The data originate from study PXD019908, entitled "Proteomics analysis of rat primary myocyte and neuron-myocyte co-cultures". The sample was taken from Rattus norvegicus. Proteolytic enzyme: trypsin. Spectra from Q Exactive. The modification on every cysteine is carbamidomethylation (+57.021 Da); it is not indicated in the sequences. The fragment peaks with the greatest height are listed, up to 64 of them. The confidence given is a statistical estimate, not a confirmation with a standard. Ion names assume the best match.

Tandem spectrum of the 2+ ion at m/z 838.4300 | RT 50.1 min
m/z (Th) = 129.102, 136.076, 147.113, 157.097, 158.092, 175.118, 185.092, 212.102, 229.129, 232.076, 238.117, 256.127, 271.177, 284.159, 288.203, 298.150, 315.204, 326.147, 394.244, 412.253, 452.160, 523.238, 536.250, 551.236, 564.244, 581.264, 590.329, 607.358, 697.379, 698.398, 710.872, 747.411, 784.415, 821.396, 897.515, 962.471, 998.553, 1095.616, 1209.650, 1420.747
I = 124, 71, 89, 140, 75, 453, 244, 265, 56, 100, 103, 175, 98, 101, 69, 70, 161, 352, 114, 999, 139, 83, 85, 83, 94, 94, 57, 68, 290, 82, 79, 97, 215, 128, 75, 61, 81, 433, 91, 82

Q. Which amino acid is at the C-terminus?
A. Lysine, written K.

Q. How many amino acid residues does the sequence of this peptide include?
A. 17 residues in total.

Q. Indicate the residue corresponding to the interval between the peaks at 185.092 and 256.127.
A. The separation is 71.035, consistent with alanine (A) at residue mass 71.037.

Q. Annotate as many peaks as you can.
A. 147.11: y1 +K, 315.20: y3 +PA, 412.25: y4 +P, 697.38: y7 +PST, 784.42: y8 +S, 897.52: y9 +L, 998.55: y10 +T, 1095.62: y11 +P, 1209.65: y12 +N, 1420.75: y14 +PN, 710.87: y14^2+, 185.09: b2 +SP, 256.13: b3 +A, 581.26: b6 +PNN, 129.10: y1-H2O, 394.24: y4-H2O, 238.12: b3-H2O, 564.24: b6-NH3, 962.47: b10-NH3, 157.10: a2, 212.10: int(PN), 326.15: int(PNN)

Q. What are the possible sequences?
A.
  SPAPNNPTLSPSTPPAK: very strong, 99%

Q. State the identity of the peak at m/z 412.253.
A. The peak at m/z 412.253 is y4: the last 4 residues (PPAK), charge 1+.

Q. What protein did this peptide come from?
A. Myb-binding protein 1A (Mybbp1a, O35821), residues 1246 to 1262.

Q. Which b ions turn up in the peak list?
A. b2, b3 and b6.